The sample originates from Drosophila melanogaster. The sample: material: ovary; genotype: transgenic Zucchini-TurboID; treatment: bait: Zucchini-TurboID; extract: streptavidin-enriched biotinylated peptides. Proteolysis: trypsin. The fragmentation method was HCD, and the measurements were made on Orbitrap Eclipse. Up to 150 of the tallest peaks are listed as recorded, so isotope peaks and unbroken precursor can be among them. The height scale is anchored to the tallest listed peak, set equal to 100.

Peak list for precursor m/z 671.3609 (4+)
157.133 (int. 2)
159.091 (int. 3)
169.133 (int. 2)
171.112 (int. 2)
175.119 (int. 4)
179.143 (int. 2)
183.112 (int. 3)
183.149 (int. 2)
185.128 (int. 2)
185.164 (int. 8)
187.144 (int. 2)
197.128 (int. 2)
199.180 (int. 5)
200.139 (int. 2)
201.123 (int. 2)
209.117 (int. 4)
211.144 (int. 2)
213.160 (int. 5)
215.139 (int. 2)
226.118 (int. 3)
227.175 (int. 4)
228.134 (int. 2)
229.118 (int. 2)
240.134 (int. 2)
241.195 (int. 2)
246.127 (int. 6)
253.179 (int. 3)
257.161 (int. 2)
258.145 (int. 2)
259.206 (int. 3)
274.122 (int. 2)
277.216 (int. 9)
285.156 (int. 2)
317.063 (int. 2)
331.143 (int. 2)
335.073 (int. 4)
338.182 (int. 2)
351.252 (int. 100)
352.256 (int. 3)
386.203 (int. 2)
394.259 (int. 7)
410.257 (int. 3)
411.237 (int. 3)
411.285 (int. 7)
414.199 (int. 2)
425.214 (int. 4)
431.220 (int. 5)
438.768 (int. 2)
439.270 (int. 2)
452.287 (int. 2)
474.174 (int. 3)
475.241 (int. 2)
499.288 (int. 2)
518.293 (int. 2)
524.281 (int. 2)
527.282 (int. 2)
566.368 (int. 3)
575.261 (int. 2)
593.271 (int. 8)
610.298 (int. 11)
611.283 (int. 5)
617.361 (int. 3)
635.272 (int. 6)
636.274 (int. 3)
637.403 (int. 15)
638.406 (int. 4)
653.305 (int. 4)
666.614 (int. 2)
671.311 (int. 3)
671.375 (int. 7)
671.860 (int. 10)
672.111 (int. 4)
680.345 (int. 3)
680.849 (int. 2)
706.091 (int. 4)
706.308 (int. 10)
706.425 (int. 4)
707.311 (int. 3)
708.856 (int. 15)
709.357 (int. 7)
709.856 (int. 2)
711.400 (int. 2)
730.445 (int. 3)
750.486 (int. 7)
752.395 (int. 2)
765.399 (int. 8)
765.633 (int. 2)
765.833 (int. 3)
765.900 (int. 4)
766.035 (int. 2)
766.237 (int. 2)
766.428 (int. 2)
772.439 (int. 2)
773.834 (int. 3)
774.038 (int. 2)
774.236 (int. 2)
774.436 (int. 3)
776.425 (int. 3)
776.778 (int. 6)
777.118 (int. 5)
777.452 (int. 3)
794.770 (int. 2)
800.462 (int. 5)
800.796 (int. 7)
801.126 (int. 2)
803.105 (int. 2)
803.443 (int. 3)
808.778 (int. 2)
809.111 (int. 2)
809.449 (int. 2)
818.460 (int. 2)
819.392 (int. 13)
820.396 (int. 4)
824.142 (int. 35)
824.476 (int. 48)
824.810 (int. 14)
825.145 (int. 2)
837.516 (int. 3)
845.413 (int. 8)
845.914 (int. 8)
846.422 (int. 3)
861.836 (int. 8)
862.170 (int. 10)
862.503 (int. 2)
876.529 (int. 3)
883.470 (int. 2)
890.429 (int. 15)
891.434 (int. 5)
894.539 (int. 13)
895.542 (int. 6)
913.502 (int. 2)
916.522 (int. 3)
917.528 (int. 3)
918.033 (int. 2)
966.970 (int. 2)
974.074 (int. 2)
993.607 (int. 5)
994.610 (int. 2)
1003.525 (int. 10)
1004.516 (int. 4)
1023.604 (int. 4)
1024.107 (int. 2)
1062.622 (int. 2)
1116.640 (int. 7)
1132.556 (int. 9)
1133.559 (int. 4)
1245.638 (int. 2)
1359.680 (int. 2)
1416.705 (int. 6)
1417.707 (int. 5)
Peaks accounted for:
  175.119 y1
  338.182 y2
  475.241 y3
  635.272 y4
  706.308 y5
  819.392 y6
  890.429 y7
  1132.556 y9
  1245.638 y10
  1359.680 y12
  680.345 y12++
  1416.705 y13
  708.856 y13++
  765.399 y14++
  845.413 y15++
  966.970 y18++
  566.368 b5
  637.403 b6
  750.486 b7
  837.516 b8
  894.539 b9
  993.607 b10
  410.257 b8-H2O++
  876.529 b9-H2O
  438.768 b9-H2O++
  228.134 int LGG
  240.134 int ISG-H2O
  258.145 int ISG
  285.156 int LGGG
  331.143 int C(+57.02)LG
  452.287 int PIVAA
  439.270 b9-H2O++ 13C
  636.274 y4 13C
  638.406 b6 13C
  680.849 y12++ 13C
  707.311 y5 13C
  709.357 y13++ 13C
  709.856 y13++ 13C2
  765.900 y14++ 13C
  820.396 y6 13C
  845.914 y15++ 13C
  846.422 y15++ 13C2
  891.434 y7 13C
  895.542 b9 13C
  994.610 b10 13C
  1133.559 y9 13C
  1417.707 y13 13C
Interpretation: (+57.02)-KPIVAAISGVC(+57.02)LGGGLELALAC(+57.02)HYR
Estimated probability: 55%
Close rivals: K(+57.02)PIVAAISGVC(+57.02)LGGGLELALAC(+57.02)HYR [10%]
Measured neutral mass: 2681.414 Da